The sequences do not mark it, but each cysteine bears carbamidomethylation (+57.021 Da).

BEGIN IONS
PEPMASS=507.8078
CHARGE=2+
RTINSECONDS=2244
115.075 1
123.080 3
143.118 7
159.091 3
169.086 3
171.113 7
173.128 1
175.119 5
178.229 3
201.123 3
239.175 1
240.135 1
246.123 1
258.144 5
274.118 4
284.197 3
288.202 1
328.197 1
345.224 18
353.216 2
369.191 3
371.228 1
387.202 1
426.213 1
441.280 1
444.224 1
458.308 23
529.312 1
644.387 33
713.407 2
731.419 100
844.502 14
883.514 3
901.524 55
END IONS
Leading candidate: LGISWLGLR - secure, 99%
Taxon: Homo sapiens
Specificity: one end was not made by the enzyme
Peak identities:
143.118,a2
159.091,immonium W
171.113,b2
173.128,internal-IS-CO
175.119,y1
201.123,internal-IS
240.135,internal-GIS-H2O
246.123,internal-SW-CO
258.144,internal-GIS
274.118,internal-SW
284.197,b3
288.202,y2
328.197,y3-NH3
345.224,y3
353.216,b4-H2O
369.191,internal-ISW-H2O
371.228,b4
387.202,internal-ISW
441.280,y4-NH3
444.224,internal-GISW
458.308,y4
644.387,y5
713.407,y6-H2O
731.419,y6
844.502,y7
883.514,y8-H2O
901.524,y8

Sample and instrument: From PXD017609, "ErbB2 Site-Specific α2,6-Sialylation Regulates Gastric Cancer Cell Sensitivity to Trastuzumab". Sample: Homo sapiens. Recorded for this sample: material: ErbB2 immunoprecipitate, gel band. The proteins were cleaved with trypsin. Tandem mass spectra were obtained on Orbitrap Fusion by means of HCD fragmentation.